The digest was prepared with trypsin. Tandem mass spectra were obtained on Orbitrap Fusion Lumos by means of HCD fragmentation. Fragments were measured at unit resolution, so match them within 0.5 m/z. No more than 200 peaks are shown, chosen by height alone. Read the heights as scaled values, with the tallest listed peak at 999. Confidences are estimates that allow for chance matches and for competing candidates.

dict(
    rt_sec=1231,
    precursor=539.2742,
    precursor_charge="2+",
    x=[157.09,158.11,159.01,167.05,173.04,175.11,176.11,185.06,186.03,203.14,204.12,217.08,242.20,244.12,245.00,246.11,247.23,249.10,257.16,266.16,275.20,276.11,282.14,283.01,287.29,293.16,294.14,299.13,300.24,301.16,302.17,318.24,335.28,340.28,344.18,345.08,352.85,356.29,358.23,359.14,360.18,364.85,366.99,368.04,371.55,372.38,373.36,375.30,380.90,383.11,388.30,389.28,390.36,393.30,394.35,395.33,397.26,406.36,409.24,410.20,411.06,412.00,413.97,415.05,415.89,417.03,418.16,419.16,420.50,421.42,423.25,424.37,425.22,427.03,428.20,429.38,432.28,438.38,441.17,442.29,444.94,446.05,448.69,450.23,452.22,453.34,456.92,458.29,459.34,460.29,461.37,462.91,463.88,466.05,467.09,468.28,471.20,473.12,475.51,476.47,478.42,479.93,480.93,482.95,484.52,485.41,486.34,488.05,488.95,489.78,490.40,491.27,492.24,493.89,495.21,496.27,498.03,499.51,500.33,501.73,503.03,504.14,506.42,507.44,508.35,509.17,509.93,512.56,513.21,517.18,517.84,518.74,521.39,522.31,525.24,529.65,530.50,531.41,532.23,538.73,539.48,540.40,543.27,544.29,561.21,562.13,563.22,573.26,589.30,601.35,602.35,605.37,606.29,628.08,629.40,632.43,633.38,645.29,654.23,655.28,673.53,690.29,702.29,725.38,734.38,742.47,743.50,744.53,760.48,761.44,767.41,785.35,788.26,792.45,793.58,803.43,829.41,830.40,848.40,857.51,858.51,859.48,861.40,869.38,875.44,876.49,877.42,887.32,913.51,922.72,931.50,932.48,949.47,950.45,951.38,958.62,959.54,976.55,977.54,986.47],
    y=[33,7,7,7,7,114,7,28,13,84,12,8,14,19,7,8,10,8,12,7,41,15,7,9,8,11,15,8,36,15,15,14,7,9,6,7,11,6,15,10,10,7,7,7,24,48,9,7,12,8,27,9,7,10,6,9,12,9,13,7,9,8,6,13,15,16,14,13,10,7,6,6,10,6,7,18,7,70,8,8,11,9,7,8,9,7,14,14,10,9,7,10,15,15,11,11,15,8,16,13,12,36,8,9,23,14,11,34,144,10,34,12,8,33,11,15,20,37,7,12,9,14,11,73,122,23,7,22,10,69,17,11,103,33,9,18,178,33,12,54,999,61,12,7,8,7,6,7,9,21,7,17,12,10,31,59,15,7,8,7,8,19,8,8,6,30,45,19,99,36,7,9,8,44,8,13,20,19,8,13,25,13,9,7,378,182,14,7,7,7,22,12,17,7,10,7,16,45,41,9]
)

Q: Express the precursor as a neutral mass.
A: Computed: 1076.534 Da. Method: (m/z − 1.00728) × 2.

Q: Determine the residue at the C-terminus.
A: K (lysine).

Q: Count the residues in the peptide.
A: It contains 9 residues.

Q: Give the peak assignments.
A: 275.20: y2 +KK, 388.30: y3 +L, 632.43: y5 +DE, 760.48: y6 +Q, 875.44: y7 +D, 438.38: y7^2+, 976.55: y8 +T, 488.95: y8^2+, 203.14: b2 +TT, 318.24: b3 +D, 561.21: b5 +QD, 690.29: b6 +E, 803.43: b7 +L, 931.50: b8 +K, 742.47: y6-H2O, 743.50: y6-NH3, 857.51: y7-H2O, 479.93: y8-H2O^2+, 300.24: b3-H2O, 543.27: b5-H2O, 785.35: b7-H2O, 175.11: a2, 530.50: parent-H2O^2+, 389.28: y3 iso1, 633.38: y5 iso1, 744.53: y6-NH3 iso1, 761.44: y6 iso1, 876.49: y7 iso1, 932.48: b8 iso1

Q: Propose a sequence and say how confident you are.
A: TTDQDELKK
Assignment confidence: 99%